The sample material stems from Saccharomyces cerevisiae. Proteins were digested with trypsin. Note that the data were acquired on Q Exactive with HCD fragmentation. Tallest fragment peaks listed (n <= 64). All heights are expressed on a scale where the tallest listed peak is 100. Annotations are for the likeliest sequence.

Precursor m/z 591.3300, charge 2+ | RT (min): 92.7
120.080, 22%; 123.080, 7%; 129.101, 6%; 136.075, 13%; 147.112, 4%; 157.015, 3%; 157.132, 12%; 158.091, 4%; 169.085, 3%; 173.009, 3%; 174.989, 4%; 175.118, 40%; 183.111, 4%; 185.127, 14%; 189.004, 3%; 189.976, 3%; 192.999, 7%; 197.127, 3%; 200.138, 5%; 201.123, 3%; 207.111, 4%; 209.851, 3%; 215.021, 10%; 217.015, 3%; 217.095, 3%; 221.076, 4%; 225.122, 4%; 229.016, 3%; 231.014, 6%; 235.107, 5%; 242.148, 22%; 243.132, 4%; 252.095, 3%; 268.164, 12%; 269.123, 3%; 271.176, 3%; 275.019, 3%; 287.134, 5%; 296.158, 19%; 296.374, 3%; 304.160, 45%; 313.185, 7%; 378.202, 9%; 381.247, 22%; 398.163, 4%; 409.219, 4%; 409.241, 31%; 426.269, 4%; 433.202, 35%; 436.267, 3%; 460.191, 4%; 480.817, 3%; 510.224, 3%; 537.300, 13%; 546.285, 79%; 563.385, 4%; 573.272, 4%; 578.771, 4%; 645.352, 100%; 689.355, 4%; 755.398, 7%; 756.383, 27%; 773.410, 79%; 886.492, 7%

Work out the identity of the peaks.
175.118 is y1, 304.160 is y2, 433.202 is y3, 546.285 is y4, 645.352 is y5, 773.410 is y6, 886.492 is y7, 225.122 is b2, 296.158 is b3, 409.241 is b4, 537.300 is b5, 158.091 is y1-17, 287.134 is y2-17, 755.398 is y6-18, 756.383 is y6-17, 378.202 is y6-18^2, 207.111 is b2-18, 197.127 is a2, 268.164 is a3, 381.247 is a4, 157.132 is int. LA-28, 185.127 is int. LA, 242.148 is int. LQ, 243.132 is int. LE, 313.185 is int. ALQ, 426.269 is int. LALQ

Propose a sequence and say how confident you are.
(-17.03)-QLALQVLEER (99%)